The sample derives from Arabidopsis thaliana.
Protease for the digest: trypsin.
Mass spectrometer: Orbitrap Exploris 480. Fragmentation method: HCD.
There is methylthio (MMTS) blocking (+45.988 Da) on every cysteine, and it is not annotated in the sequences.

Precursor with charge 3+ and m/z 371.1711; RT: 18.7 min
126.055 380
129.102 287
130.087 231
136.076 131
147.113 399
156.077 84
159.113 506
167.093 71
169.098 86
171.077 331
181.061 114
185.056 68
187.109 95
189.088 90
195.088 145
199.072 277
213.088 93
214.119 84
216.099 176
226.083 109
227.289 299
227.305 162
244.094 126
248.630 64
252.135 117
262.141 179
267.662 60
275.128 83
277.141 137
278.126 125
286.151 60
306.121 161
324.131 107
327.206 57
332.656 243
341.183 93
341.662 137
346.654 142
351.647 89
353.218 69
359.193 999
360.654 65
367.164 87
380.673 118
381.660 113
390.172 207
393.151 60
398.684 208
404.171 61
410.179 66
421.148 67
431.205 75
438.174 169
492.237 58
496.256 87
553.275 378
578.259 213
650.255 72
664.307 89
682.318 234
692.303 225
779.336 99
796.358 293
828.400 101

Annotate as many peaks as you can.
y1 +K = 147.113; y2 +D = 262.141; y3 +P = 359.193; y4 +H = 496.256; y4++ = 248.630; y5 +G = 553.275; y5++ = 277.141; y6 +E = 682.318; y6++ = 341.662; y7 +N = 796.358; y7++ = 398.684; y1-H2O = 129.102; y1-NH3 = 130.087; y3-H2O = 341.183; y6-H2O = 664.307; y6-H2O++ = 332.656; y7-NH3 = 779.336; y7-NH3++ = 390.172; b2-H2O = 199.072; a2 = 189.088; int(SV-CO) = 159.113; int(GH-CO) = 167.093; int(SV-H2O) = 169.098; int(SV) = 187.109; int(GH) = 195.088; int(PD) = 213.088; int(VN) = 214.119; int(NE-CO) = 216.099; int(NE-H2O) = 226.083; int(NE) = 244.094; int(EGH-H2O) = 306.121; int(EGH) = 324.131; int(NEGH) = 438.174

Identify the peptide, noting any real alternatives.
{"ESVNEGHPDK": "99%"}